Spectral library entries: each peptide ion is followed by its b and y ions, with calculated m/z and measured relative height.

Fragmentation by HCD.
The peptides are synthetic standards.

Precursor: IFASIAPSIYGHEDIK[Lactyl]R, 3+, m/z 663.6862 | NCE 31
175.119 (16) = y1
261.160 (71) = b2
332.197 (16) = b3
375.235 (6) = y2
419.229 (6) = b4
435.227 (3) = y6^2
463.738 (4) = y7^2
488.319 (13) = y3
532.313 (1) = b5
545.270 (8) = y8^2
601.812 (6) = y9^2
603.346 (10) = y4
603.350 (10) = b6
645.328 (11) = y10^2
693.854 (100) = y11^2
693.856 (100) = b13^2
729.373 (51) = y12^2
732.389 (13) = y5
785.915 (10) = y13^2
829.431 (16) = y14^2
864.949 (19) = y15^2
869.448 (14) = y6
926.469 (32) = y7
938.484 (2) = y16^2
1089.532 (34) = y8
1202.616 (4) = y9
1289.648 (10) = y10
1386.701 (44) = y11
1386.705 (44) = b13
1457.738 (6) = y12
1570.822 (1) = y13
1657.854 (1) = y14

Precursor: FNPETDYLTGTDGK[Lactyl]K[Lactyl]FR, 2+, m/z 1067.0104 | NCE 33
175.119 (29) = y1
262.119 (19) = b2
322.187 (10) = y2
522.303 (9) = y3
779.441 (56) = y5
894.468 (19) = y6
936.455 (6) = y15^2
995.516 (12) = y7
1052.537 (71) = y8
1153.585 (100) = y9
1266.669 (57) = y10
1429.732 (31) = y11
1544.759 (25) = y12
1645.807 (22) = y13
1871.902 (9) = y15

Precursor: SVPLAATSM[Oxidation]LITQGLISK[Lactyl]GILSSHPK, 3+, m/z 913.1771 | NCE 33
147.113 (4) = y1
187.108 (10) = b2
244.166 (31) = y2
284.160 (9) = b3
381.224 (11) = y3
397.245 (3) = b4
468.257 (11) = y4
519.801 (4) = y9^2
539.319 (2) = b6
555.289 (33) = y5
563.317 (10) = y10^2
619.859 (5) = y11^2
640.366 (3) = b7
668.373 (32) = y6
704.912 (3) = y13^2
768.941 (2) = y14^2
781.457 (13) = y7
819.465 (7) = y15^2
838.478 (83) = y8
876.007 (2) = y16^2
932.549 (2) = y17^2
1038.594 (27) = y9
1049.583 (4) = y19^2
1100.106 (4) = y20^2
1100.602 (7) = b11
1125.626 (100) = y10
1135.625 (5) = y21^2
1135.637 (5) = b22^2
1171.143 (9) = y22^2
1201.650 (16) = b12
1227.685 (2) = y23^2
1238.710 (42) = y11
1276.212 (4) = y24^2
1351.794 (10) = y12
1408.816 (38) = y13
1536.874 (10) = y14
1637.922 (34) = y15
1751.006 (7) = y16
1864.090 (2) = y17

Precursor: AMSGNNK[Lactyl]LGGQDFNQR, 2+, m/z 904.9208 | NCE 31
175.119 (22) = y1
203.085 (8) = b2
290.117 (2) = b3
303.178 (10) = y2
347.138 (1) = b4
417.220 (14) = y3
461.181 (5) = b5
473.227 (1) = b9^2
517.754 (1) = y9^2
564.289 (21) = y4
575.224 (8) = b6
617.812 (1) = y10^2
679.316 (13) = y5
775.340 (9) = b7
803.882 (3) = y14^2
807.374 (10) = y6
864.396 (30) = y7
888.424 (7) = b8
921.417 (100) = y8
945.446 (1) = b9
1034.501 (75) = y9
1234.617 (9) = y10
1348.660 (8) = y11
1462.703 (1) = y12
1519.725 (1) = y13
1606.757 (1) = y14

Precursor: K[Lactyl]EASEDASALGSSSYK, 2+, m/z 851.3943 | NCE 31
147.113 (28) = y1
310.176 (19) = y2
330.166 (100) = b2
397.208 (13) = y3
401.203 (48) = b3
484.240 (12) = y4
488.235 (16) = b4
543.259 (5) = y11^2
571.272 (11) = y5
609.778 (1) = b12^2
617.278 (2) = b5
628.294 (57) = y6
653.294 (3) = b13^2
732.305 (8) = b6
741.378 (22) = y7
803.342 (8) = b7
812.415 (14) = y8
890.374 (3) = b8
899.447 (19) = y9
961.411 (2) = b9
970.484 (26) = y10
1074.495 (1) = b10
1085.511 (28) = y11
1214.554 (11) = y12
1218.548 (3) = b12
1301.586 (27) = y13
1372.623 (89) = y14
1501.665 (2) = y15
1555.676 (3) = b15

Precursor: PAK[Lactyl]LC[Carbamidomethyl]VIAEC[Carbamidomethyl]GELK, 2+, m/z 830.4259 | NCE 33
147.113 (15) = y1
169.097 (9) = b2
260.197 (18) = y2
369.213 (100) = b3
446.261 (7) = y4
482.297 (26) = b4

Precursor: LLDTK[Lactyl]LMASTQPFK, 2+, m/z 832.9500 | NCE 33
147.113 (16) = y1
227.175 (26) = b2
294.181 (14) = y2
342.202 (20) = b3
391.234 (100) = y3
443.250 (11) = b4
519.293 (5) = y4
620.340 (12) = y5
643.366 (22) = b5
707.372 (33) = y6
756.450 (5) = b6
778.409 (50) = y7
909.450 (80) = y8
1022.534 (72) = y9
1222.650 (22) = y10
1323.698 (13) = y11
1438.725 (31) = y12
1551.809 (4) = y13

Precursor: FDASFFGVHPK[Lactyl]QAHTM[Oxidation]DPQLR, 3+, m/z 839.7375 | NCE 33
175.119 (8) = y1
263.103 (37) = b2
288.203 (2) = y2
334.140 (10) = b3
421.172 (5) = b4
507.245 (2) = y8^2
513.314 (100) = y4
568.240 (3) = b5
628.341 (2) = y5
706.851 (2) = y11^2
755.378 (20) = y12^2
775.377 (3) = y6
821.394 (1) = b14^2
823.907 (8) = y13^2
871.918 (2) = b15^2
873.441 (1) = y14^2
876.424 (5) = y7
901.952 (11) = y15^2
975.486 (8) = y16^2
1002.949 (1) = b17^2
1008.457 (4) = b9
1013.483 (4) = y8
1049.020 (4) = y17^2
1084.520 (4) = y9
1092.536 (4) = y18^2
1128.055 (4) = y19^2
1185.568 (1) = y20^2
1212.579 (3) = y10
1412.695 (2) = y11
1433.685 (1) = b12
1504.722 (2) = b13
1509.748 (11) = y12

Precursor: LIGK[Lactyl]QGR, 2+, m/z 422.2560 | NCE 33
175.119 (7) = y1
227.175 (6) = b2
232.140 (3) = y2
360.199 (8) = y3
365.714 (1) = y6^2
560.315 (5) = y4
617.337 (100) = y5
730.421 (18) = y6

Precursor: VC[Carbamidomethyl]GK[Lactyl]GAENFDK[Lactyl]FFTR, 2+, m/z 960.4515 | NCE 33
175.119 (100) = y1
276.167 (7) = y2
317.128 (26) = b3
423.235 (24) = y3
570.303 (16) = y4
574.265 (8) = b5
702.333 (26) = y11^2
770.420 (26) = y5
885.446 (17) = y6
1032.515 (17) = y7
1275.600 (20) = y9
1346.638 (9) = y10
1403.659 (31) = y11
1660.797 (9) = y13

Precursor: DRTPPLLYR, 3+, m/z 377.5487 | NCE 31
175.119 (63) = y1
226.137 (13) = y3^2
235.622 (30) = b4^2
272.135 (14) = b2
284.148 (9) = b5^2
331.205 (3) = y5^2
338.182 (48) = y2
373.183 (68) = b3
397.232 (5) = b7^2
451.266 (100) = y3
470.236 (6) = b4
564.350 (37) = y4
567.289 (3) = b5
661.403 (15) = y5
680.373 (25) = b6
793.457 (2) = b7

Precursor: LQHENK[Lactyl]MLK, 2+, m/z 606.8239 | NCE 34
147.113 (53) = y1
242.150 (15) = b2
260.197 (31) = y2
379.209 (20) = b3
391.237 (14) = y3
411.709 (15) = b6^2
486.253 (96) = y7^2
705.396 (30) = y5
822.410 (18) = b6
834.439 (47) = y6
953.451 (24) = b7
971.498 (100) = y7